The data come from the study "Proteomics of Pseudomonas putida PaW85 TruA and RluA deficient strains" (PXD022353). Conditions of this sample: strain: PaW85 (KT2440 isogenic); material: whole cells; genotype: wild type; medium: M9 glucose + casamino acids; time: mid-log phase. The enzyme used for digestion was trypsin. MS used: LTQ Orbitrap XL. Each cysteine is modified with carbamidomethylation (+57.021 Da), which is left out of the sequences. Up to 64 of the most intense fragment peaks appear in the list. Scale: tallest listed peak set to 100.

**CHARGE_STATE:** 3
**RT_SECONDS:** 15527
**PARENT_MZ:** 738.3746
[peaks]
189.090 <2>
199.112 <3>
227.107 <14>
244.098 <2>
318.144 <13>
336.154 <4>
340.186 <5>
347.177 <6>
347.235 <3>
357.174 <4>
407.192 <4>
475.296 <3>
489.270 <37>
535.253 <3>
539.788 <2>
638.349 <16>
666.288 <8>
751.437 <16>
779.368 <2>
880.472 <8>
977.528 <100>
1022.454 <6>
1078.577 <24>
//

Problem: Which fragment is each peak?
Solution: 347.235 [y3], 475.296 [y4], 638.349 [y5], 751.437 [y6], 880.472 [y7], 977.528 [y8], 489.270 [y8^2+], 1078.577 [y9], 539.788 [y9^2+], 189.090 [b2], 336.154 [b3], 407.192 [b4], 535.253 [b5], 666.288 [b6], 779.368 [b7], 1022.454 [b9], 318.144 [b3-H2O], 340.186 [internal PEI], 357.174 [internal IEN]

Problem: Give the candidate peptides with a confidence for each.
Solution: STFAQMIENITPEIYQSLK, confident, 99%

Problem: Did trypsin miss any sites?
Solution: There are none.

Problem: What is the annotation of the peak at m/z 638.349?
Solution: The peak at m/z 638.349 belongs to y5, i.e. the last 5 residues (YQSLK), charge 1+.